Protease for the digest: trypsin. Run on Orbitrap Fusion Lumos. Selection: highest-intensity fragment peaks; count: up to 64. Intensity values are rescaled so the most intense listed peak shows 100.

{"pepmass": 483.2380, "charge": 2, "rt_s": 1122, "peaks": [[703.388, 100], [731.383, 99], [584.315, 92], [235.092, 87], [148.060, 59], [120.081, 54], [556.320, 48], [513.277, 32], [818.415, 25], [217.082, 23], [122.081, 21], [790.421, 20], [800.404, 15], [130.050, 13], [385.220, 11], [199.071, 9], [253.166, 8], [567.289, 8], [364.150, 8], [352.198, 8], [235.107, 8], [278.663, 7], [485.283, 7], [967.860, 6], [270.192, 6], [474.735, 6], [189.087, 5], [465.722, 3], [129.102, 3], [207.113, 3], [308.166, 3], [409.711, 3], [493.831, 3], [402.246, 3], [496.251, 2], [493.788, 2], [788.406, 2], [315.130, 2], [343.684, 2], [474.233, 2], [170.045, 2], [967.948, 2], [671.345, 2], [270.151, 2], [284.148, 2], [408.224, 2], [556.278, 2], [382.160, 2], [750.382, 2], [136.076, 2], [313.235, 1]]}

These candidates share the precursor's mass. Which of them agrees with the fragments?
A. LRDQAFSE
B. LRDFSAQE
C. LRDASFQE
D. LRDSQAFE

A. Matches among the b and y ions: 10 for A, 5 for B, 5 for C and 6 for D.

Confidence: 99%
Peak assignments: 703.388 (a6), 731.383 (b6), 584.315 (b5), 235.092 (y2), 148.060 (y1), 120.081 (imm(F)), 556.320 (a5), 513.277 (b4), 818.415 (b7), 217.082 (y2-H2O), 790.421 (a7), 800.404 (b7-H2O), 130.050 (y1-H2O), 385.220 (b3), 253.166 (b2-NH3), 567.289 (b5-NH3), 364.150 (y3-H2O), 235.107 (internal FS), 485.283 (a4), 270.192 (b2), 207.113 (internal FS-CO), 409.711 (b7++), 496.251 (b4-NH3), 315.130 (internal DQA), 474.233 (parent-H2O++), 284.148 (b5-NH3++), 382.160 (y3)